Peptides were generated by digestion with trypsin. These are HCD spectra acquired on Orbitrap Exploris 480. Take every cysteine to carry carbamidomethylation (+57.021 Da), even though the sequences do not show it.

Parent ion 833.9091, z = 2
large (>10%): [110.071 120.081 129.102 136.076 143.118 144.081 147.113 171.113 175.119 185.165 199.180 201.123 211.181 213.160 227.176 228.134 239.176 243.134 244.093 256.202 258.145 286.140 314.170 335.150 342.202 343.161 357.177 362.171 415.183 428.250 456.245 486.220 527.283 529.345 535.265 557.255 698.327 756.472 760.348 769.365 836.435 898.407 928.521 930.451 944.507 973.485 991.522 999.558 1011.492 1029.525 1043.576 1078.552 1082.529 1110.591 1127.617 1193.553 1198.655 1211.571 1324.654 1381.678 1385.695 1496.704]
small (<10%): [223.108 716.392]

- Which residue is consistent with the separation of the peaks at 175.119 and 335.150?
  The separation is 160.031, consistent with cysteine (C) with carbamidomethylation at residue mass 160.031.

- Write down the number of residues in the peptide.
  It has 15 residues.

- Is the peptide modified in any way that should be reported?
  No.

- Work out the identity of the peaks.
  y1 +R at 175.119, y2 +C at 335.150, y4 +SL at 535.265, y5 +Y at 698.327, y6 +A at 769.365, y7 +E at 898.407, y8 +L at 1011.492, y9 +A at 1082.529, y10 +E at 1211.571, y11 +L at 1324.654, y12 +G at 1381.678, y13 +D at 1496.704, b2 +AV at 171.113, b3 +D at 286.140, b4 +G at 343.161, b5 +L at 456.245, y10-H2O at 1193.553, a2 at 143.118, a3 at 258.145, a5 at 428.250, SL internal at 201.123, LE internal at 243.134, LEA internal at 314.170, DGLE internal at 415.183, Y immonium at 136.076

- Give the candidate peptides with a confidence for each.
  AVDGLEALEAYSLCR
Reliability: 99%

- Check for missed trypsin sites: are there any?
  No.

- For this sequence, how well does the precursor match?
  Calculation gives m/z 833.9089, hence an error of +0.3 ppm.

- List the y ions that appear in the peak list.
  y1, y2, y4, y5, y6, y7, y8, y9, y10, y11, y12 and y13.

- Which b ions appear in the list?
  b2, b3, b4 and b5.